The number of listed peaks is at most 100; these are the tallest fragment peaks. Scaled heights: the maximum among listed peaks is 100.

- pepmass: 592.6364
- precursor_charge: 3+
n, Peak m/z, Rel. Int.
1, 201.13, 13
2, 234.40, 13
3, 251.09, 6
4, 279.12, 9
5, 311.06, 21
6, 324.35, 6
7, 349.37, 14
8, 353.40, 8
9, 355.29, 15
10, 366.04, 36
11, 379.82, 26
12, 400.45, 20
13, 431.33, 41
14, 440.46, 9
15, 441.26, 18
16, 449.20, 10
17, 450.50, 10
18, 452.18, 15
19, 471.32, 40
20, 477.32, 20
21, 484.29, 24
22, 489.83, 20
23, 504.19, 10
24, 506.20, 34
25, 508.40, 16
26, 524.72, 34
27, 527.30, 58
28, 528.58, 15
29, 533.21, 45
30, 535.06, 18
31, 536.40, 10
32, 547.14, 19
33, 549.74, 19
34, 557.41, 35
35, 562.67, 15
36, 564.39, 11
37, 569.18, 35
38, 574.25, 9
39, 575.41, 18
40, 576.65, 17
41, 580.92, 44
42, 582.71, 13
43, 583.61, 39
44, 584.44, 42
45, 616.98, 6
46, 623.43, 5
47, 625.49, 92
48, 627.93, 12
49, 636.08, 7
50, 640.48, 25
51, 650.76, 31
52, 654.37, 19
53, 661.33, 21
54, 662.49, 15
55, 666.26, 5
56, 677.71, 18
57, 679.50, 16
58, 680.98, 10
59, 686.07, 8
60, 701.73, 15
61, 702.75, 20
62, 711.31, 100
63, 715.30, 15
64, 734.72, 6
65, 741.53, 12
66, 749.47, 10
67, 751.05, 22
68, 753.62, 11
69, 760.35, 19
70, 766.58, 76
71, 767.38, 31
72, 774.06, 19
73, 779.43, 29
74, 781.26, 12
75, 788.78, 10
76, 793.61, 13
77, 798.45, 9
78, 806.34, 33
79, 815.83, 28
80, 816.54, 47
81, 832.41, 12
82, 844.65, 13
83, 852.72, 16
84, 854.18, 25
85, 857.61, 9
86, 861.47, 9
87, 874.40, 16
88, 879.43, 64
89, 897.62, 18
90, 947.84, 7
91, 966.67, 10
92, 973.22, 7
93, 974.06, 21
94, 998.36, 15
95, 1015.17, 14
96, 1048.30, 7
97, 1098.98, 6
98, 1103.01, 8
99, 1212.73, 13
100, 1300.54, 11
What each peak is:
mz,ion
349.37,y3+
477.32,y4+
564.39,y5+
679.50,y6+
766.58,y7+
879.43,y8+
489.83,y9++
533.21,y10++
569.18,y11++
625.49,y12++
527.30,b6+
640.48,b7+
711.31,b8+
798.45,b9+
897.62,b10+
449.20,b10++
506.20,b11++
1212.73,b13+
650.76,b14++
661.33,y6-H2O+
861.47,y8-H2O+
623.43,b7-NH3+
806.34,b17-H2O++
440.46,y8++ or b10-H2O++
767.38,y7+ isotope
Interpretation: AGEVAVLASVLSDSQDSK, probability 99%
Chemical formula: C74H126N20O30; Calculated mass: 1774.8949 Da; Mass error: -4.2 ppm; Cleavages seen: 10 of 17; Protein's organism: Serendipita vermifera; Residues whose order the peaks leave open: A1-V6, D16-K18

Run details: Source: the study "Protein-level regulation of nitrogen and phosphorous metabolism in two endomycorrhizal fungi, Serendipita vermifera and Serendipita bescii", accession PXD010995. The sample was sourced from Serendipita vermifera MAFF 305830. Sample conditions: method: 2D LC-MS/MS, LTQ Orbitrap. Proteins were digested with trypsin. Fragment masses are of low resolution, good to about 0.5 m/z.